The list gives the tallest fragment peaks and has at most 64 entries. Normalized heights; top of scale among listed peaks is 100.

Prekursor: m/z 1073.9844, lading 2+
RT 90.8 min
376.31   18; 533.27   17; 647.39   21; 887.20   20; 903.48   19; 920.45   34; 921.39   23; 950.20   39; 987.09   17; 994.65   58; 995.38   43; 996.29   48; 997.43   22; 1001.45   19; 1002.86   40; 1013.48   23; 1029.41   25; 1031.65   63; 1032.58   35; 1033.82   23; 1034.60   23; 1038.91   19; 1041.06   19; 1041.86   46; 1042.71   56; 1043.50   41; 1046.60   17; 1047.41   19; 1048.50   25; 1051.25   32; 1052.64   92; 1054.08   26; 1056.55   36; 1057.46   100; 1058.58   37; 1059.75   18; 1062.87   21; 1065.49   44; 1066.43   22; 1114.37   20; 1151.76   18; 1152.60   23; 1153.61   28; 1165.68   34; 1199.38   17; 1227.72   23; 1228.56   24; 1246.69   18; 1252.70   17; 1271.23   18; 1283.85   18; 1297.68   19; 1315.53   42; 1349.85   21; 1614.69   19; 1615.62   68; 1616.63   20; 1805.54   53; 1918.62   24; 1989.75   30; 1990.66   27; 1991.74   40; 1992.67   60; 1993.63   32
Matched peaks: y5 at 533.27, y6 at 647.39, y8 at 920.45, y8 13C at 921.39, b5 at 1114.37, a6 at 1199.38, b6 at 1227.72, b9 at 1614.69
Peptide call: [+229.1629]-LC[+125.0477]C[+125.0477]SC[+125.0477]ISWNPSSSR
Posterior probability: 90%
PTMs: a TMT 6/10/11-plex tag on the N-terminus, N-ethylmaleimide on C2, N-ethylmaleimide on C3 and N-ethylmaleimide on C5
Theoretical neutral mass: 2145.9485 Da
Mass error: +2.7 ppm
Matched intensity: 9%
Protein: Nucleoporin SEH1 (Seh1l, Q8R2U0)
Taxon: Mus musculus

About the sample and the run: Species: Mus musculus. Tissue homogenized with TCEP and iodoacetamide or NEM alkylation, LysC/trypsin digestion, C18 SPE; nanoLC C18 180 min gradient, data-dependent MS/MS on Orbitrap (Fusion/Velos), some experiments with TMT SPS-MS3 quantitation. Proteolysis was carried out with trypsin. Fragmentation by CID; spectra measured on LTQ Orbitrap Velos. Fragment m/z values are accurate only to about 0.5.